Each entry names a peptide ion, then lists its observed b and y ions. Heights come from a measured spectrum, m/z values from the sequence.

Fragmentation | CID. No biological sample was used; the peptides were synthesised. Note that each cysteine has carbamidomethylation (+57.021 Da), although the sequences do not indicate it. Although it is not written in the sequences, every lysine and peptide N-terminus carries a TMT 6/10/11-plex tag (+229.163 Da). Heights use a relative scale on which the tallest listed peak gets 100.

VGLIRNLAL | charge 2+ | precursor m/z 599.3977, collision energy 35
1066.693   2.0 <b8>,
995.656   3.0 <b7>,
882.572   1.0 <b6>,
869.557   56.0 <y8>,
812.535   6.0 <y7>,
768.529   3.0 <b5>,
699.451   10.0 <y6>,
612.428   23.0 <b4>,
586.367   6.0 <y5>,
533.850   100.0 <b8(2+)>,
499.344   26.0 <b3>,
498.332   35.0 <b7(2+)>,
441.790   31.0 <b6(2+)>,
386.260   8.0 <b2>,
384.768   21.0 <b5(2+)>,
329.239   16.0 <b1>,
203.139   2.0 <y2>

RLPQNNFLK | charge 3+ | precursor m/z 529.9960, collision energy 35
1212.705   3.0 <b8>,
1202.709   1.0 <y8>,
1099.621   2.0 <b7>,
1089.625   4.0 <y7>,
952.553   4.0 <b6>,
864.514   11.0 <y5>,
838.510   5.0 <b5>,
750.471   22.0 <y4>,
724.467   5.0 <b4>,
636.428   46.0 <y3>,
606.856   34.0 <b8(2+)>,
601.858   6.0 <y8(2+)>,
596.408   4.0 <b3>,
550.314   49.0 <b7(2+)>,
545.316   7.0 <y7(2+)>,
499.355   12.0 <b2>,
489.360   100.0 <y2>,
476.780   78.0 <b6(2+)>,
432.761   2.0 <y5(2+)>,
419.758   24.0 <b5(2+)>,
386.271   14.0 <b1>,
376.276   89.0 <y1>,
375.739   6.0 <y4(2+)>,
362.737   9.0 <b4(2+)>,
298.708   4.0 <b3(2+)>,
250.181   1.0 <b2(2+)>,
193.639   6.0 <b1(2+)>,
188.642   2.0 <y1(2+)>

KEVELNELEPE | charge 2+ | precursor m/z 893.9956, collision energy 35
1542.878   8.0 <b9>,
1413.835   2.0 <b8>,
1300.751   1.0 <b7>,
1057.666   1.0 <b5>,
944.582   1.0 <b4>,
820.469   2.0 <b10(2+)>,
815.539   1.0 <b3>,
771.943   100.0 <b9(2+)>,
707.421   21.0 <b8(2+)>,
650.879   13.0 <b7(2+)>,
586.358   3.0 <b6(2+)>,
529.337   1.0 <b5(2+)>